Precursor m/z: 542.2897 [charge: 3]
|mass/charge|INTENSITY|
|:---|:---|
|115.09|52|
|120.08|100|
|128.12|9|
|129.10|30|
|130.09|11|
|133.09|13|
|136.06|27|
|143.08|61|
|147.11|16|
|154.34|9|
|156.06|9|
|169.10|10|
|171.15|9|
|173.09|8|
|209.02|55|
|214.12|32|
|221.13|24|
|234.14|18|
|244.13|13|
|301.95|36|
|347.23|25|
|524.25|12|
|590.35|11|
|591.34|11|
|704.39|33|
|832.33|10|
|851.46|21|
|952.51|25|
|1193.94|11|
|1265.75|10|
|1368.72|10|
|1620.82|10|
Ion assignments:
mz,ion
115.09,a2
120.08,immonium F
129.10,y1-H2O
130.09,y1-NH3
143.08,b2
147.11,y1
173.09,AT internal
214.12,b3
234.14,y2
244.13,AAT internal
347.23,y3
590.35,y6
704.39,y7
851.46,y8
952.51,y9
Suggested sequence: AAAATSSITFNSGVLSK - firm
Molecular formula: C70H117N19O25 | Precursor mass error: +0.3 ppm | Matched intensity: 62% | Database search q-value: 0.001 | Precursor neutral mass: 1623.847 Da

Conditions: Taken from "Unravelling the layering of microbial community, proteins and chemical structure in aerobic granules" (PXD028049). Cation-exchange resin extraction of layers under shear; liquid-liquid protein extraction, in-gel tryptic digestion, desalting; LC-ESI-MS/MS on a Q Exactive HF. Sample details: organism: microbial community (aerobic granular sludge); extract: cation exchange resin layer extraction, protein. The digestion used trypsin. Instrument for these spectra: Q Exactive HF.